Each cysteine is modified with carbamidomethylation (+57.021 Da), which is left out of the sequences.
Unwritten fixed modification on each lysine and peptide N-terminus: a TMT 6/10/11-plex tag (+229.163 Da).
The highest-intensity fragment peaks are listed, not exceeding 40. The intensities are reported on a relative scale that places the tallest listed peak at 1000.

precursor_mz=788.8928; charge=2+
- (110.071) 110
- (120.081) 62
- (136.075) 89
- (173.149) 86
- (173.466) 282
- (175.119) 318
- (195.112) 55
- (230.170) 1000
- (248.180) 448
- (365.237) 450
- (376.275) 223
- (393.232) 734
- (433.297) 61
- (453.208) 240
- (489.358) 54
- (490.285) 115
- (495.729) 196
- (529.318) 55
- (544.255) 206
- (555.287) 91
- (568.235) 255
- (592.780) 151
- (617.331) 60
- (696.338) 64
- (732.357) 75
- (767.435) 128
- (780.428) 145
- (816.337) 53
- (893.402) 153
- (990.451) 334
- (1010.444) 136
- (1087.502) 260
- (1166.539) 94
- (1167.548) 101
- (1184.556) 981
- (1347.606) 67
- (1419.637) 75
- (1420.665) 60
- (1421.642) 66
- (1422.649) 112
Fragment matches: 175.12 [y1] | 453.21 [y3] | 568.24 [y4] | 893.40 [y7] | 990.45 [y8] | 495.73 [y8^2] | 1087.50 [y9] | 544.26 [y9^2] | 1184.56 [y10] | 592.78 [y10^2] | 393.23 [b1] | 490.29 [b2] | 1166.54 [y10-H2O] | 365.24 [a1] | 195.11 [internal PP] | 617.33 [internal PPPPLD] | 136.08 [imm(Y)] | 230.17 [whole tag] | 1167.55 [y10-H2O M+1]
Best match: YPPPPLDDYDR
How sure: 99%
Formula: C70[13C]4H106N15[15N]O22
Calculated mass: 1575.7772 Da
Mass error: -3.9 ppm
Matched intensity: 70%
Source protein: Splicing factor srp2-like protein (CTHT_0043780, G0S8X5)
Species: Chaetomium thermophilum
Order not shown by the fragments: P5-D7, Y9-D10

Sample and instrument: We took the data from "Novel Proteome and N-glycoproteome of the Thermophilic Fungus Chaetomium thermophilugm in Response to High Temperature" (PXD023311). The biological material was derived from Thermochaetoides thermophila. Experimental condition: strain: CGMCC 3.17990; material: mycelium; medium: CCM medium; time: 3 days growth; temperature: 30, 50 and 55 °C mixed in one TMT set; fraction: 6. The protease used was trypsin. Setup: Q Exactive Plus, HCD.